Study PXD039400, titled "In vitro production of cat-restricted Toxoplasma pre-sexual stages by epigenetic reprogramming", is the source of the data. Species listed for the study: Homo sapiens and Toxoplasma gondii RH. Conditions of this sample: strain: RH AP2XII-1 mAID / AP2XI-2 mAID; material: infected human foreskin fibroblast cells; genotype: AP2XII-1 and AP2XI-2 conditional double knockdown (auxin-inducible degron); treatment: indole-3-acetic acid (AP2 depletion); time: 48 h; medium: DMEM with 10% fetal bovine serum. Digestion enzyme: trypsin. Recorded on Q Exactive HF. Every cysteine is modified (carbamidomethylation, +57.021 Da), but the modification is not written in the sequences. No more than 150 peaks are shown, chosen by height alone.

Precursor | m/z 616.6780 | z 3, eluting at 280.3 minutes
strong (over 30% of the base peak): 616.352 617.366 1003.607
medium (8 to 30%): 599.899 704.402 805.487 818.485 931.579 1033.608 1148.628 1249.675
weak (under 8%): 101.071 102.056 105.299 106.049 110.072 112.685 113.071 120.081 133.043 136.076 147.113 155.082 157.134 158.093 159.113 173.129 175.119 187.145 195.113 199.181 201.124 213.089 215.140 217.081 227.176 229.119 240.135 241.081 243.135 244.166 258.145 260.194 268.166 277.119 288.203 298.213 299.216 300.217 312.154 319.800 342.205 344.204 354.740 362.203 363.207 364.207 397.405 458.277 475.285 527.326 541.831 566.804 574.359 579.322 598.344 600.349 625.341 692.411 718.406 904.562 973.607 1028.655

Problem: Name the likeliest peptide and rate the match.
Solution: ASVLDITDEVILEKFR
Confidence: 0.99

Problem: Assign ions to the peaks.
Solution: 175.119 y1; 579.322 y4; 692.411 y5; 805.487 y6; 904.562 y7; 1033.608 y8; 1148.628 y9; 1249.675 y10; 625.341 y10(2+); 258.145 b3; 158.093 y1-NH3; 240.135 b3-H2O; 342.205 internal LDI; 102.056 immonium E; 120.081 immonium F

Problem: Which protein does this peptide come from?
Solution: 60S acidic ribosomal protein P0 (BN1205_071330, A0A0F7VC17, Toxoplasma gondii), residues 202 to 217.

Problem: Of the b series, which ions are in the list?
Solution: b3.

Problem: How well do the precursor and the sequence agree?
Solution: The calculated m/z comes out at 616.6753, for an error of +4.4 ppm.